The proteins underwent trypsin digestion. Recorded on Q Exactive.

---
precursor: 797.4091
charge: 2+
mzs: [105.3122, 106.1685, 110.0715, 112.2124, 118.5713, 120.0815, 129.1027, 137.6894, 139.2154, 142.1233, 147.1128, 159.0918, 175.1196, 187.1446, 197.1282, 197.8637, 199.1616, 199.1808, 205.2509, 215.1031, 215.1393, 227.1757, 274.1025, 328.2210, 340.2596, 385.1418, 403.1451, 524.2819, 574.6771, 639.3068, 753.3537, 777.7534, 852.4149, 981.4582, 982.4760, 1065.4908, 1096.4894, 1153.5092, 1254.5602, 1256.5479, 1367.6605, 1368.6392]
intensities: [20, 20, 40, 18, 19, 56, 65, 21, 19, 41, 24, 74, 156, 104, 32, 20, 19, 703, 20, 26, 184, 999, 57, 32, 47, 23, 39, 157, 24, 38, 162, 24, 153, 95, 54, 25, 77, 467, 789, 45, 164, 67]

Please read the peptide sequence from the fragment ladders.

Precursor (2+) at m/z 797.4091: neutral mass 1592.804 Da.

y series, reading in from the C-terminus, initial value water plus a proton (19.018):
y1 175.1196: +156.1018 = R
y? 524.2819: +349.1623 = a gap that fits W + Y (order open)
y? 639.3068: +115.0249 = D
y? 753.3537: +114.0469 = N
y? 852.4149: +99.0612 = V
y? 981.4582: +129.0433 = E
y? 1096.4894: +115.0312 = D
y? 1153.5092: +57.0198 = G
y? 1254.5602: +101.0510 = T
y? 1367.6605: +113.1003 = L/I
MH+ minus the last y ion: 226.15 = a mass that would fit L/I + L/I

Stepping through the b ions from the N-terminus, beginning from a proton (1.007):
b2 227.1757: +226.1684 = a mass that would fit L/I + L/I
b3 340.2596: +113.0839 = L/I

That gives (226.1684 Da)LTGDEVND(349.1623 Da)R; these steps do not settle the rest. L is written for L/I.

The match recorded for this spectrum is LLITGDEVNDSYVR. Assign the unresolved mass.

The gap of 226.1684 is LL, calculated 226.168.
The gap of 349.1623 is SYV, calculated 349.164.
Whole peptide: calculated 1592.805 Da, measured 1592.804.

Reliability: 99%
Fragment assignments:
m/z 175.12: y1
m/z 187.14: int(IT-CO)
m/z 197.13: int(IT-H2O)
m/z 199.18: a2
m/z 215.14: int(IT)
m/z 227.18: b2
m/z 274.10: int(TGD)
m/z 328.22: int(LIT)
m/z 340.26: b3
m/z 403.15: int(TGDE)
m/z 524.28: y4
m/z 639.31: y5
m/z 753.35: y6
m/z 852.41: y7
m/z 981.46: y8
m/z 1096.49: y9
m/z 1153.51: y10
m/z 1254.56: y11
m/z 1367.66: y12